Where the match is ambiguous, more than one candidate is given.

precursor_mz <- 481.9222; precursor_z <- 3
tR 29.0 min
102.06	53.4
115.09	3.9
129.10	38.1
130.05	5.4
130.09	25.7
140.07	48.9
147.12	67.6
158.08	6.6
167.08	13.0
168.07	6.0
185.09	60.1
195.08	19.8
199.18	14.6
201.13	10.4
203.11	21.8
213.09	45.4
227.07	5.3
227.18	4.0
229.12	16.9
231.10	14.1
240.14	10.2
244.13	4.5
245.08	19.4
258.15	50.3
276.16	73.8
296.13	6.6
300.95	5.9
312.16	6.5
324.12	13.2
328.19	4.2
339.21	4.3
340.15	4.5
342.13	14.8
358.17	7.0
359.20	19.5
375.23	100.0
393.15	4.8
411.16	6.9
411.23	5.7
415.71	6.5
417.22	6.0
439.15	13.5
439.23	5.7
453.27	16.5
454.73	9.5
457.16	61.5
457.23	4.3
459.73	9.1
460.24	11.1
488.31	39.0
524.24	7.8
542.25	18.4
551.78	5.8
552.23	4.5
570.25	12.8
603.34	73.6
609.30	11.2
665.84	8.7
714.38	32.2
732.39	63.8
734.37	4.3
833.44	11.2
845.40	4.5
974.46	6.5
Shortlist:
#1 ILDKEGNDVTPDK, probability 99%
PTMs: none | Theoretical neutral mass: 1442.7253 Da | Precursor error: +13.5 ppm | Cleavages seen: 8 of 12 | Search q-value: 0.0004 | Taxon: Brochothrix thermosphacta | Measured neutral mass: 1442.745 Da
Peak assignments: {"147.12": "y(1)", "359.20": "y(3)", "460.24": "y(4)", "845.40": "y(8)", "974.46": "y(9)", "551.78": "y(10)^2+", "609.30": "y(11)^2+", "665.84": "y(12)^2+", "227.18": "b(2)", "129.10": "y(1)-H2O", "130.09": "y(1)-NH3", "244.13": "y(2)-H2O", "199.18": "a(2)", "102.06": "immonium E"}

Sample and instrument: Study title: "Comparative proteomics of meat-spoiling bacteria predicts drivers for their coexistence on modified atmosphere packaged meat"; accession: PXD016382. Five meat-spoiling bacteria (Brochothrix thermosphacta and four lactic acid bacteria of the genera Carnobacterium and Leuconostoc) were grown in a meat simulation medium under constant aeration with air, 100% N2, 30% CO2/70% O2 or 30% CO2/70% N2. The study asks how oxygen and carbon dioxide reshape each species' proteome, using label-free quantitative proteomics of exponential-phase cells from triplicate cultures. Sample details: material: bacterial cells; medium: meat simulation medium; time: exponential growth phase. The sample was digested using trypsin. Mass spectrometer: Q Exactive HF-X. Fragmentation method: HCD.